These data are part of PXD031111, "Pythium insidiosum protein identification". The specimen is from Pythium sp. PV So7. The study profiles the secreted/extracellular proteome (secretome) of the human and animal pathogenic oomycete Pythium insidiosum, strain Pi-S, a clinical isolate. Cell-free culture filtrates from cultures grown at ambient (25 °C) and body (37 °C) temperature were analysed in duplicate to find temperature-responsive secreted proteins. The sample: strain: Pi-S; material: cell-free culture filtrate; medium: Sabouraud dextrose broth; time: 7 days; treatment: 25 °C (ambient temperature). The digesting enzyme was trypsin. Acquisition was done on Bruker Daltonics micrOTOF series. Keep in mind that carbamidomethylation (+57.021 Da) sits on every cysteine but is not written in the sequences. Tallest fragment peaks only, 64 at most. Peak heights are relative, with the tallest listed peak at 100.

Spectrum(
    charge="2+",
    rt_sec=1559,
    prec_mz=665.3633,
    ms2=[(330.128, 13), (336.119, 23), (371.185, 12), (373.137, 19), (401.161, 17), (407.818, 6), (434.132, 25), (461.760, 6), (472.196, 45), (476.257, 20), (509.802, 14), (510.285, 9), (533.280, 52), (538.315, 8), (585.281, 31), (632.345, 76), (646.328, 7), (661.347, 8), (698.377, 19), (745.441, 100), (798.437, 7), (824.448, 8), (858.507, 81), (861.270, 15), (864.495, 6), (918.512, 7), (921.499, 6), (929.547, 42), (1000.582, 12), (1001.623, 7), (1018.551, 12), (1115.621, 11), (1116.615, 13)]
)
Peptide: DVDAAILVGGFPR
Probability correct: 99%
Other possibilities: -
Mods: none | Formula: C60H96N16O18 | Theoretical neutral mass: 1328.7089 Da | Precursor error: +2.4 ppm | Backbone bonds with an ion: 8 of 12 | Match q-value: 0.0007 | Residues whose order the peaks leave open: D1-V2, G10-R13
Interpreted peaks: b3 330.128 | b4 401.161 | b5 472.196 | y4 476.257 | y5 533.280 | b6 585.281 | y6 632.345 | b7 698.377 | y7 745.441 | y8 858.507 | y9 929.547 | y10 1000.582 | y11 1115.621 | y11 13C 1116.615